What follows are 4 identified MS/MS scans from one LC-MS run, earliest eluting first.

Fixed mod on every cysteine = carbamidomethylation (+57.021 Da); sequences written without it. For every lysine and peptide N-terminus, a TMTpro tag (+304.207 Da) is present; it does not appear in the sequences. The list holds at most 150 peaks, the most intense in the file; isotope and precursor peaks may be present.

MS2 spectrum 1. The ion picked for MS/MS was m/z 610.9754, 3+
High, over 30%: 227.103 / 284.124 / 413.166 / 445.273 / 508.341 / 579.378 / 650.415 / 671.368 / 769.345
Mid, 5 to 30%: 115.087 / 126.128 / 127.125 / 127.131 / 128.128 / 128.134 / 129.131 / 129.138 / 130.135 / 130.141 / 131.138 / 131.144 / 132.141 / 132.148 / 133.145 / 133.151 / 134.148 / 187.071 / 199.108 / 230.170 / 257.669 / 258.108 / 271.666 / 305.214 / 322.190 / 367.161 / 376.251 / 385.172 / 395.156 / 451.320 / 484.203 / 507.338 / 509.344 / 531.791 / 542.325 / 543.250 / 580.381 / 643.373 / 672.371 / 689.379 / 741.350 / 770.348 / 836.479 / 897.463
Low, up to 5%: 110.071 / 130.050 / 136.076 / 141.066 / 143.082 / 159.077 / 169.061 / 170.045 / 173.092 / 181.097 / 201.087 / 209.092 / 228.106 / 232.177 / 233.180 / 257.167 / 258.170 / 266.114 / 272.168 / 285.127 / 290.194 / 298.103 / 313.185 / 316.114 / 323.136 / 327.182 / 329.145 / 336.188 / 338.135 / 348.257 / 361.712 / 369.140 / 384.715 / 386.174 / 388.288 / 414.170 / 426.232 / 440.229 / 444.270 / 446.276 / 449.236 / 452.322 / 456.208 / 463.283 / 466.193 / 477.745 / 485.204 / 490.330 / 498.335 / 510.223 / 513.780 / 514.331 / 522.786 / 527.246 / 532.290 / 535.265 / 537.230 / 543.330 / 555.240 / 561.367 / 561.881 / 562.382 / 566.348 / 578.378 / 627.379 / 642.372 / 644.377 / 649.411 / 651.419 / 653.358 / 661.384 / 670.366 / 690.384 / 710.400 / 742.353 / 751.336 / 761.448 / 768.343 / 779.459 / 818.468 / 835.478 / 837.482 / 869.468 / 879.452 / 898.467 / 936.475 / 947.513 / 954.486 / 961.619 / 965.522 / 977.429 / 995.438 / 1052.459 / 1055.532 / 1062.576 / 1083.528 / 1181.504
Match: AS(+79.97)PEPEGEAAGK
Assignment confidence: firm, 99%
Protein: Interferon regulatory factor 2-binding protein 1 (IRF2BP1, Q8IU81) | Observed mass: 1829.904 Da
Peak labels: 115.087 -> int(AA-CO); 126.128 -> reporter ion; 127.125 -> reporter ion; 127.131 -> reporter ion; 128.128 -> reporter ion; 128.134 -> reporter ion; 129.131 -> reporter ion; 129.138 -> reporter ion; 130.135 -> reporter ion; 130.141 -> reporter ion; 131.138 -> reporter ion; 131.144 -> reporter ion; 132.141 -> reporter ion; 132.148 -> reporter ion; 133.145 -> reporter ion; 133.151 -> reporter ion; 134.148 -> reporter ion; 143.082 -> int(AA); 159.077 -> int(EG-CO); 169.061 -> int(EG-H2O); 173.092 -> int(EA-CO); 187.071 -> int(EG); 199.108 -> int(PE-CO); 201.087 -> int(EA); 209.092 -> int(PE-H2O); 227.103 -> int(PE); 228.106 -> int(PE) M+1; 258.108 -> int(GEA); 266.114 -> int(PEG-H2O); 284.124 -> int(PEG); 285.127 -> int(PEG) M+1; 290.194 -> y3²⁺; 298.103 -> int(EGE-H2O); 305.214 -> whole tag; 316.114 -> int(EGE); 329.145 -> int(GEAA); 348.257 -> a1; 376.251 -> b1; 413.166 -> int(EPEG); 414.170 -> int(EPEG) M+1; 445.273 -> b2-H3PO4; 446.276 -> b2-H3PO4 M+1; 451.320 -> y1; 452.322 -> y1 M+1; 484.203 -> int(PEGEA); 485.204 -> int(PEGEA) M+1; 490.330 -> y2-H2O; 508.341 -> y2; 509.344 -> y2 M+1; 510.223 -> int(PEPEG); 522.786 -> y8-H2O²⁺; 531.791 -> y8²⁺; 532.290 -> y8²⁺ M+1; 542.325 -> b3-H3PO4; 543.250 -> b2; 543.330 -> b3-H3PO4 M+1; 555.240 -> int(PEGEAA); 561.367 -> y3-H2O; 579.378 -> y3; 580.381 -> y3 M+1; 650.415 -> y4; 651.419 -> y4 M+1; 671.368 -> b4-H3PO4; 672.371 -> b4-H3PO4 M+1; 741.350 -> a4; 742.353 -> a4 M+1; 751.336 -> b4-H2O; 761.448 -> y5-H2O; 769.345 -> b4; 770.348 -> b4 M+1; 779.459 -> y5; 818.468 -> y6-H2O; 836.479 -> y6; 837.482 -> y6 M+1; 897.463 -> b6-H3PO4; 898.467 -> b6-H3PO4 M+1; 947.513 -> y7-H2O; 954.486 -> b7-H3PO4; 965.522 -> y7; 977.429 -> b6-H2O; 995.438 -> b6; 1052.459 -> b7; 1062.576 -> y8; 1083.528 -> b8-H3PO4; 1181.504 -> b8

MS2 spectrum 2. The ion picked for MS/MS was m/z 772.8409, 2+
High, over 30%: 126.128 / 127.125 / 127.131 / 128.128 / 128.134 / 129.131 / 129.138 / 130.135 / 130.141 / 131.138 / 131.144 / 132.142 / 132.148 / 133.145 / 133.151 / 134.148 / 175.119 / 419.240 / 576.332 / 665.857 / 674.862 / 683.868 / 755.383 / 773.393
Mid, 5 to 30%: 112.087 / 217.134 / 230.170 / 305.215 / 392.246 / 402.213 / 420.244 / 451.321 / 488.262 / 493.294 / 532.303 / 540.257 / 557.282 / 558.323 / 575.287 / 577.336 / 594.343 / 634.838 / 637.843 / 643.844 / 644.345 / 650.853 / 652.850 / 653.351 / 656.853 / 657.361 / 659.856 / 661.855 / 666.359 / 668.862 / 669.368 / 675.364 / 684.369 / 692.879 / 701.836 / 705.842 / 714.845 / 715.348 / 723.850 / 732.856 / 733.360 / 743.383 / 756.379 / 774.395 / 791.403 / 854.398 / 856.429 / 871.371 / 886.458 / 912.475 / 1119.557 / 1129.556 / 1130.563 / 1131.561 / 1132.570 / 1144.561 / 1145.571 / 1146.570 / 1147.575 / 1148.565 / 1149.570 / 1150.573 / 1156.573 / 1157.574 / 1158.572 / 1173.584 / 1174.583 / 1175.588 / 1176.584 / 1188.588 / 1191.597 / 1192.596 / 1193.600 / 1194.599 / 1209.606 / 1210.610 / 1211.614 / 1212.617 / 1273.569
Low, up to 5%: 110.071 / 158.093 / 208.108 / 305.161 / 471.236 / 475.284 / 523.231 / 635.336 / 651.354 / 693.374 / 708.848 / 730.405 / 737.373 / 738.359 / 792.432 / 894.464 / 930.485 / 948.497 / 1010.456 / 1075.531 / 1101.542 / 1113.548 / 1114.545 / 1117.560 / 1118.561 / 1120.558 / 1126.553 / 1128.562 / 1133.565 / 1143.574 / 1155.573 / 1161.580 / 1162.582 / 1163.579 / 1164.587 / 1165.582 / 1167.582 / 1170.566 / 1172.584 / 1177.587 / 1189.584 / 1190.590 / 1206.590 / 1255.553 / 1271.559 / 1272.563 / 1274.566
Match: STT(+79.97)PTSS(+79.97)PFR
Assignment confidence: good, 90%
Protein: Protein PRRC2C (PRRC2C, Q9Y520) | Observed mass: 1543.667 Da
Peak labels: 112.087 -> immonium R-NH3; 126.128 -> reporter ion; 127.125 -> reporter ion; 127.131 -> reporter ion; 128.128 -> reporter ion; 128.134 -> reporter ion; 129.131 -> reporter ion; 129.138 -> reporter ion; 130.135 -> reporter ion; 130.141 -> reporter ion; 131.138 -> reporter ion; 131.144 -> reporter ion; 132.142 -> reporter ion; 132.148 -> reporter ion; 133.145 -> reporter ion; 133.151 -> reporter ion; 134.148 -> reporter ion; 158.093 -> y1-NH3; 175.119 -> y1; 305.161 -> y2-NH3; 305.215 -> whole tag; 392.246 -> b1; 402.213 -> y3-NH3; 419.240 -> y3; 420.244 -> y3 M+1; 475.284 -> b2-H2O; 488.262 -> y4-H3PO4; 493.294 -> b2; 576.332 -> b3-H3PO4; 577.336 -> b3-H3PO4 M+1; 723.850 -> precursor-H3PO4²⁺; 854.398 -> b5-H2O; 871.371 -> y7

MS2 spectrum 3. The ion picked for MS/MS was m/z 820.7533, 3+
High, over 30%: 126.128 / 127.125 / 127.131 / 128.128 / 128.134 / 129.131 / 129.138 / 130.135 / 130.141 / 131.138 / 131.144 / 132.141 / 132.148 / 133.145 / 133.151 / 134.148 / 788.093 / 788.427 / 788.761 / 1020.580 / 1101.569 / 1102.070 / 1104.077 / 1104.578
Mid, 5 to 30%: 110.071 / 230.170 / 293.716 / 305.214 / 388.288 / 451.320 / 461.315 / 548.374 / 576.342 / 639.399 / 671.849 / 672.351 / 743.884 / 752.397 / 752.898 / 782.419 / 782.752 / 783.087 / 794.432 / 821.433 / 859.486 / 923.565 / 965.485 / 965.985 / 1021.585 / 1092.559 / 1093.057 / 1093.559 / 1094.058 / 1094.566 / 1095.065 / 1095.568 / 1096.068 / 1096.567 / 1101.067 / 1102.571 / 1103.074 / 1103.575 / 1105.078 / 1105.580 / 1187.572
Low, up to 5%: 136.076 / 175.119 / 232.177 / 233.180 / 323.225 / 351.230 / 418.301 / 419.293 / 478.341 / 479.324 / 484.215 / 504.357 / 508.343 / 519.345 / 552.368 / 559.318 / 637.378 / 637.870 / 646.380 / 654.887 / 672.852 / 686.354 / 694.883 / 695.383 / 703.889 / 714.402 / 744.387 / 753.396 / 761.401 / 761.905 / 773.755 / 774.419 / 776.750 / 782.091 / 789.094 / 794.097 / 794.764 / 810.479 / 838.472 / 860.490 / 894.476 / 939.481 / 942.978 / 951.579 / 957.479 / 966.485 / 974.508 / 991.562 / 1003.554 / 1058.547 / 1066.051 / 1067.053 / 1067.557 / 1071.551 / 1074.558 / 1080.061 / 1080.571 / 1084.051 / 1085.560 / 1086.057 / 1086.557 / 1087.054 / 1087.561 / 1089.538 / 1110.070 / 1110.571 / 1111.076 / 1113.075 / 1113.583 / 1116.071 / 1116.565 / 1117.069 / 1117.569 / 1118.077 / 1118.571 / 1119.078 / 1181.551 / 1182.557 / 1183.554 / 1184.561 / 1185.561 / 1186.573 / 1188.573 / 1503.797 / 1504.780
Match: RDVYLS(+79.97)PRDDGYSTK
Assignment confidence: firm, 99%
Observed mass: 2459.238 Da
Peak labels: 126.128 -> reporter ion; 127.125 -> reporter ion; 127.131 -> reporter ion; 128.128 -> reporter ion; 128.134 -> reporter ion; 129.131 -> reporter ion; 129.138 -> reporter ion; 130.135 -> reporter ion; 130.141 -> reporter ion; 131.138 -> reporter ion; 131.144 -> reporter ion; 132.141 -> reporter ion; 132.148 -> reporter ion; 133.145 -> reporter ion; 133.151 -> reporter ion; 134.148 -> reporter ion; 136.076 -> immonium Y; 305.214 -> whole tag; 451.320 -> y1; 461.315 -> b1; 484.215 -> int(PRDD); 552.368 -> y2; 559.318 -> b2-NH3; 576.342 -> b2; 639.399 -> y3; 671.849 -> y9²⁺; 672.351 -> y9²⁺ M+1; 672.852 -> y9²⁺ M+2; 686.354 -> b8²⁺; 694.883 -> b9-H3PO4²⁺; 695.383 -> b9-H3PO4²⁺ M+1; 752.397 -> b10-H3PO4²⁺; 752.898 -> b10-H3PO4²⁺ M+1; 753.396 -> b10-H3PO4²⁺ M+2; 788.093 -> precursor-H3PO4³⁺; 788.427 -> precursor-H3PO4³⁺ M+1; 788.761 -> precursor-H3PO4³⁺ M+2; 789.094 -> precursor-H3PO4³⁺ M+3; 810.479 -> a4; 838.472 -> b4; 859.486 -> y5; 860.490 -> y5 M+1; 974.508 -> y6; 1020.580 -> b6-H3PO4; 1021.585 -> b6-H3PO4 M+1; 1089.538 -> y7; 1503.797 -> b10-H3PO4

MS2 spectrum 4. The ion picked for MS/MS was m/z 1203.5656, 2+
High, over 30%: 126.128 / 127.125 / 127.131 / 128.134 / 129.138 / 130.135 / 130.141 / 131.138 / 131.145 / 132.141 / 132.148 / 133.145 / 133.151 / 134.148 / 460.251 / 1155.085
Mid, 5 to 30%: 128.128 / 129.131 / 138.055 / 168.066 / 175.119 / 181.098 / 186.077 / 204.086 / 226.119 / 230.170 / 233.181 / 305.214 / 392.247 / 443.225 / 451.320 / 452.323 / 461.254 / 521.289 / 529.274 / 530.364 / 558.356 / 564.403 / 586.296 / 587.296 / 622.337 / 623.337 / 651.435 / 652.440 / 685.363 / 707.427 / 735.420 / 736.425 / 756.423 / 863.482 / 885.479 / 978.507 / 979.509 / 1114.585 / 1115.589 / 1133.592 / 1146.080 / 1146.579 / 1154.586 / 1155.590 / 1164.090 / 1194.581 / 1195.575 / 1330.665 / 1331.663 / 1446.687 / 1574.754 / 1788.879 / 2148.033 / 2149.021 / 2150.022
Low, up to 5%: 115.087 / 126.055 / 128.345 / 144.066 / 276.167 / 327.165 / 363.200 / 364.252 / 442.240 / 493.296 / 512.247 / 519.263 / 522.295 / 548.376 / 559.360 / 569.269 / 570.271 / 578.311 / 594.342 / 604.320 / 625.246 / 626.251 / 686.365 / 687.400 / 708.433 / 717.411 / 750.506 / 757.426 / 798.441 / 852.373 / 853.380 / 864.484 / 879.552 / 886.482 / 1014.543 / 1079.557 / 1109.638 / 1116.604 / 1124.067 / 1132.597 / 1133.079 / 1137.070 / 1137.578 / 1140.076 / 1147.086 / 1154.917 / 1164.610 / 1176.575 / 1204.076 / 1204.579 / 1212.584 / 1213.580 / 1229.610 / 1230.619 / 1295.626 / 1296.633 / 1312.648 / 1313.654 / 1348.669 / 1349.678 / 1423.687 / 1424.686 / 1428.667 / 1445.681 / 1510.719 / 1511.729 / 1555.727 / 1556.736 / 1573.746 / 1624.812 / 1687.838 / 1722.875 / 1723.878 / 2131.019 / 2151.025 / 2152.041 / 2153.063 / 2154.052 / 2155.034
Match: SETIQDTDTQSLVGS(+79.97)PSTR
Assignment confidence: good, 90%
Protein: Rho guanine nucleotide exchange factor 12 (ARHGEF12, Q9NZN5) | Observed mass: 2405.117 Da
Peak labels: 126.128 -> reporter ion; 127.125 -> reporter ion; 127.131 -> reporter ion; 128.128 -> reporter ion; 128.134 -> reporter ion; 129.131 -> reporter ion; 129.138 -> reporter ion; 130.135 -> reporter ion; 130.141 -> reporter ion; 131.138 -> reporter ion; 131.145 -> reporter ion; 132.141 -> reporter ion; 132.148 -> reporter ion; 133.145 -> reporter ion; 133.151 -> reporter ion; 134.148 -> reporter ion; 175.119 -> y1; 276.167 -> y2; 305.214 -> whole tag; 363.200 -> y3; 364.252 -> a1; 392.247 -> b1; 442.240 -> y4-H2O; 443.225 -> y4-NH3; 460.251 -> y4; 461.254 -> y4 M+1; 493.296 -> a2; 521.289 -> b2; 522.295 -> b2 M+1; 529.274 -> y5-H3PO4; 586.296 -> y6-H3PO4; 587.296 -> y6-H3PO4 M+1; 594.342 -> a3; 604.320 -> b3-H2O; 622.337 -> b3; 623.337 -> b3 M+1; 685.363 -> y7-H3PO4; 686.365 -> y7-H3PO4 M+1; 707.427 -> a4; 708.433 -> a4 M+1; 717.411 -> b4-H2O; 735.420 -> b4; 736.425 -> b4 M+1; 798.441 -> y8-H3PO4; 863.482 -> b5; 864.484 -> b5 M+1; 885.479 -> y9-H3PO4; 886.482 -> y9-H3PO4 M+1; 978.507 -> b6; 979.509 -> b6 M+1; 1079.557 -> b7; 1114.585 -> y11-H3PO4; 1115.589 -> y11-H3PO4 M+1; 1154.586 -> precursor-H3PO4²⁺; 1176.575 -> b8-H2O; 1194.581 -> b8; 1195.575 -> b8 M+1; 1229.610 -> y12-H3PO4; 1230.619 -> y12-H3PO4 M+1; 1295.626 -> b9; 1296.633 -> b9 M+1; 1330.665 -> y13-H3PO4; 1331.663 -> y13-H3PO4 M+1; 1423.687 -> b10; 1445.681 -> y14-H3PO4; 1446.687 -> y14-H3PO4 M+1; 1510.719 -> b11; 1511.729 -> b11 M+1; 1573.746 -> y15-H3PO4; 1722.875 -> b13; 1723.878 -> b13 M+1

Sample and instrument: The sample was obtained from Homo sapiens. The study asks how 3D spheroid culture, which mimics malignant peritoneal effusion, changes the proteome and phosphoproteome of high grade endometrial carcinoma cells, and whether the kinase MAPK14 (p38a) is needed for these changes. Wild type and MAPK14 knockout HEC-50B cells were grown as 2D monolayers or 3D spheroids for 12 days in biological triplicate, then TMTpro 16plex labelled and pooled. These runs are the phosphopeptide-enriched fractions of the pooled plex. Recorded for this sample: strain: HEC-50B; material: cells; time: 12 days culture; extract: phosphopeptides (Fe-NTA enrichment); mixed conditions: wild type and MAPK14 knockout, 2D monolayer and 3D spheroid; fraction: 4. Proteins were subjected to digestion with trypsin. Measured on Orbitrap Exploris 480 (HCD).